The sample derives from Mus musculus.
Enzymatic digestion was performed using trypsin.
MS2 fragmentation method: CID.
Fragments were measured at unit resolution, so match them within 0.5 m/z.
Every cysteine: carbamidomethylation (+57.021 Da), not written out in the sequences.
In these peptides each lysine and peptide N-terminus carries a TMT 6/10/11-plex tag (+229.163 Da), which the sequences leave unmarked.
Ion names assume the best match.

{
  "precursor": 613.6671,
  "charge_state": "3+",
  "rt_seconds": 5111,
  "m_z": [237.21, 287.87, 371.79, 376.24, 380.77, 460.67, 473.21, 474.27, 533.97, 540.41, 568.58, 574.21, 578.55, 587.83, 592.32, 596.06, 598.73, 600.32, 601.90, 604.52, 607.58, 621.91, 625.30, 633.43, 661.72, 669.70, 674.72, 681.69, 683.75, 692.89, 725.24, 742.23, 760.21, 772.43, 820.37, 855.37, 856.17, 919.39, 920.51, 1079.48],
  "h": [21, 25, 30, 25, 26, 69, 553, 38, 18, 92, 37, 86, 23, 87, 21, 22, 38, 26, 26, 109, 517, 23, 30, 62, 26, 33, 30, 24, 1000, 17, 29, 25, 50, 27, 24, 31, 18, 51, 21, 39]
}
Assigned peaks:
* 237.21 = y2^2
* 376.24 = y1
* 380.77 = y4^2
* 473.21 = y2
* 474.27 = y2 13C
* 540.41 = b7^2
* 574.21 = y3
* 607.58 = precursor-H2O^3
* 633.43 = b8^2
* 674.72 = b9-H2O^2
* 683.75 = b9^2
* 760.21 = y4
* 772.43 = b5
* 919.39 = b6
* 1079.48 = b7
Best hit: ESVNLFCWTPK (0.99)
Error: -0.4 ppm
Intensity explained: 76%
Protein: TBC domain-containing protein kinase-like protein (Tbck, Q8BM85)
Location: 696-706
Protein's organism: Mus musculus